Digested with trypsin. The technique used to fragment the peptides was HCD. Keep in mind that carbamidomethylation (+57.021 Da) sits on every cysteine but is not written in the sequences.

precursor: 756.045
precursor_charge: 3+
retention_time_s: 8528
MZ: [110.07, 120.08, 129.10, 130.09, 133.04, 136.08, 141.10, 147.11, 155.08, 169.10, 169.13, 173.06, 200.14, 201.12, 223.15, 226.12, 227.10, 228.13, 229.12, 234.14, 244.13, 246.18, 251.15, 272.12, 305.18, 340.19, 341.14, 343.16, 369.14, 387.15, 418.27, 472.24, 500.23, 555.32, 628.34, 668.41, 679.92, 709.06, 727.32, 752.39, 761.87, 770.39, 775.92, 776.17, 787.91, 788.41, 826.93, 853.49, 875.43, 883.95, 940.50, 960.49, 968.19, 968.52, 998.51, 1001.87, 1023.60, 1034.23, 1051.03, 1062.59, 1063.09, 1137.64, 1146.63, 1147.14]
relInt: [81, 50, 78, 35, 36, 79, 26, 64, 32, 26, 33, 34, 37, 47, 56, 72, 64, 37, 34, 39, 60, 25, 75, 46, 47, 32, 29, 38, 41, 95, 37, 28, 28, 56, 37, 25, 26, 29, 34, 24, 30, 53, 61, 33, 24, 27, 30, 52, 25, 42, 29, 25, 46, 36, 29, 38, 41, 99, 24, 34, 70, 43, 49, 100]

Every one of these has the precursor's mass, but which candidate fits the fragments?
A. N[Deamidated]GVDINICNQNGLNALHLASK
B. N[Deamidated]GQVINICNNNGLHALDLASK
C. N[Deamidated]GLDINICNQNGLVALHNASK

N[Deamidated]GVDINICNQNGLNALHLASK, candidate A.

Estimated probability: 98%
Peak identities: y1 = 147.11, y2 = 234.14, y3 = 305.18, y4 = 418.27, y5 = 555.32, y6 = 668.41, y8 = 853.49, y10 = 1023.60, y11 = 1137.64, y14^2 = 770.39, y15^2 = 826.93, y16^2 = 883.95, y17^2 = 940.50, b2 = 173.06, b3 = 272.12, b4 = 387.15, b5 = 500.23, y1-H2O = 129.10, y1-NH3 = 130.09, y4-NH3^2 = 201.12, y14-NH3^2 = 761.87, y16-NH3^2 = 875.43, b4-H2O = 369.14, a3 = 244.13, a5 = 472.24, int. DIN = 343.16, immonium H = 110.07, immonium C(cam) = 133.04